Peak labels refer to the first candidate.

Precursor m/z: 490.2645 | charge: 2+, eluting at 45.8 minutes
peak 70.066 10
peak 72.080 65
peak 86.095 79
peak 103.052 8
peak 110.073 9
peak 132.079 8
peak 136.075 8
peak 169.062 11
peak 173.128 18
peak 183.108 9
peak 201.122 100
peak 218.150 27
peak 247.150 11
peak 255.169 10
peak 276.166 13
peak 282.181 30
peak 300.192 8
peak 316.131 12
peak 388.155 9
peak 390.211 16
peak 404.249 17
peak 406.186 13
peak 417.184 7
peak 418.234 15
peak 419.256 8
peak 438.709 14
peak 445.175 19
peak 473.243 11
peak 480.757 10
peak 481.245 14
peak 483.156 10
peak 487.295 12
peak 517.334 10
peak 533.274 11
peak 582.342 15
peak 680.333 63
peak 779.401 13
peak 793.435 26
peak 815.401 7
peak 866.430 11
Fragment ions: 218.150 y2 | 404.249 y4 | 517.334 y5 | 793.435 y7 | 201.122 y2-NH3 | 300.192 y3-NH3 | 169.062 b2-H2O | 316.131 b3-H2O | 445.175 b4-H2O | 815.401 b8-H2O | 481.245 p-H2O++ | 72.080 imm. V | 86.095 imm. L/I
Shortlist:
1. EGFEISVAK [90%]
Mods: none | Formula: C44H70N10O15 | Mass error: +12.5 ppm | Bonds covered: 4 of 8 | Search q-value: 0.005 | Residues the ladder does not order: E1-G2, F3-E4, S6-V7, A8-K9

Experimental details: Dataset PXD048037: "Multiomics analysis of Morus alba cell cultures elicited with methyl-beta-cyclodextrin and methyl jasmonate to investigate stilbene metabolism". Species of origin: Morus alba. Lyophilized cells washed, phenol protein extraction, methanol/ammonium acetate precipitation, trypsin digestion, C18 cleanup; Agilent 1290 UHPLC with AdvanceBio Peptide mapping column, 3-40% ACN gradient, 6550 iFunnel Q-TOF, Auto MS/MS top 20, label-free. Conditions of this sample: material: suspension culture cells; extract: total protein, phenol extraction, tryptic digest; time: 48 h. Proteins were cut into peptides with trypsin. Instrument used: 6550 iFunnel Q-TOF LC/MS. Fragmentation used: CID.